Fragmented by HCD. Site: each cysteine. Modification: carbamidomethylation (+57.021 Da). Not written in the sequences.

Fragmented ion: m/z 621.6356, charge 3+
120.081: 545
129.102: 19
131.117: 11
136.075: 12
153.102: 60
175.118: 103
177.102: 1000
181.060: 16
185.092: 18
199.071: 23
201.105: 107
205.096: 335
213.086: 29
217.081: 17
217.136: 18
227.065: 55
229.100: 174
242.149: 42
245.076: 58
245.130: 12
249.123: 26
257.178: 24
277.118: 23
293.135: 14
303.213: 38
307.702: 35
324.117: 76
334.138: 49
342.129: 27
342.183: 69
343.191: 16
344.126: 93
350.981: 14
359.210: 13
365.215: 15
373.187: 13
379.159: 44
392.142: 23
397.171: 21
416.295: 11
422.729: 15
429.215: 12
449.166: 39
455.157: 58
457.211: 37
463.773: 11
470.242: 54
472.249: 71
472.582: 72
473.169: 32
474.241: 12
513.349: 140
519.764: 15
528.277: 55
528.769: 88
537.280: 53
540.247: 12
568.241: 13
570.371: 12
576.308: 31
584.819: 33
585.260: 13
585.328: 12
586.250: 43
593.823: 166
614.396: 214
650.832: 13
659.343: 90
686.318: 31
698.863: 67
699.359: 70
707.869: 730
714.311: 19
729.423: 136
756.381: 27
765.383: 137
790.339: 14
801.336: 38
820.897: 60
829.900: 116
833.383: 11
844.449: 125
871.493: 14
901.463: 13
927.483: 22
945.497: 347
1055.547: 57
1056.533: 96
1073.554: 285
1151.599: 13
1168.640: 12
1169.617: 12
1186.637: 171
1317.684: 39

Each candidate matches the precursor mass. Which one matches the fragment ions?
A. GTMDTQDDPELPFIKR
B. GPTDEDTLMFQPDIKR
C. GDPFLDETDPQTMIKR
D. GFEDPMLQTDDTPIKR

Candidate D, GFEDPMLQTDDTPIKR. b and y ions that find a matching peak: 3 for A, 3 for B, 3 for C and 25 for D.

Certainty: high, 99%
Marked peaks: imm. F 120.081, y1 175.118, a2 177.102, DP-CO internal 185.092, TD-H2O internal 199.071, PM-CO internal 201.105, b2 205.096, DP internal 213.086, TD internal 217.081, ML-CO internal 217.136, ED-H2O internal 227.065, PM internal 229.100, LQ internal 242.149, ED internal 245.076, ML internal 245.130, FE-CO internal 249.123, y4^2 257.178, FE internal 277.118, y2 303.213, y5^2 307.702, EDP-H2O internal 324.117, b3 334.138, EDP internal 342.129, PML internal 342.183, DPM internal 344.126, y6^2 365.215, MLQ internal 373.187, FED internal 392.142, y3 416.295, y7^2 422.729, b4 449.166, DPML internal 457.211, PMLQ internal 470.242, EDPM internal 473.169, y4 513.349, y9-H2O^2 528.277, y9-NH3^2 528.769, y9^2 537.280, y10-H2O^2 584.819, y10^2 593.823, y5 614.396, y11-NH3^2 650.832, y11^2 659.343, PMLQTD internal 686.318, y12-H2O^2 698.863, y12-NH3^2 699.359, y12^2 707.869, y6 729.423, y13-H2O^2 756.381, y13^2 765.383, b7 790.339, y14-H2O^2 820.897, y14^2 829.900, y7 844.449, y8-H2O 927.483, y8 945.497, y9-H2O 1055.547, y9-NH3 1056.533, y9 1073.554, y10-NH3 1169.617, y10 1186.637, y11 1317.684